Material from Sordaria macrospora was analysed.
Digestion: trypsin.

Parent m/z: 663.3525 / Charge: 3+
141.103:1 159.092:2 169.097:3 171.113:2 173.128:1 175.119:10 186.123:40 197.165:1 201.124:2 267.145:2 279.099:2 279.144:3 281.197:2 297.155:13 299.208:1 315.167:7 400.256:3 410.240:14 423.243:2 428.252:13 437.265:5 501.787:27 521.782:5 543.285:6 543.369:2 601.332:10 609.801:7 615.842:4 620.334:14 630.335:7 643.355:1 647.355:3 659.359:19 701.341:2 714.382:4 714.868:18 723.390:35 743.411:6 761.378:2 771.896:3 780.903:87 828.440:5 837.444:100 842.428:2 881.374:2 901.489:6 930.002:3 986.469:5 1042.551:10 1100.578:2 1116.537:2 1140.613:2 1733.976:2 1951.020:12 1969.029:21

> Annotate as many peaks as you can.
175.12,y1
647.36,y5
437.27,y7^2+
501.79,y8^2+
615.84,y10^2+
659.36,y11^2+
723.39,y12^2+
780.90,y13^2+
837.44,y14^2+
901.49,y15^2+
601.33,y15^3+
930.00,y16^2+
620.33,y16^3+
315.17,b3
428.25,b4
543.29,b5
986.47,b9
714.87,b13^2+
630.34,y5-17
743.41,y6-17
1100.58,y9-17
714.38,y12-18^2+
771.90,y13-18^2+
828.44,y14-18^2+
297.16,b3-18
410.24,b4-18
400.26,a4
173.13,int(SL-28)
186.12,int(GK)
201.12,int(SL)
299.21,int(GKL)

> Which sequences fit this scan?
  (+42.01)-SGKLDQSLDEILSTQRR (99%)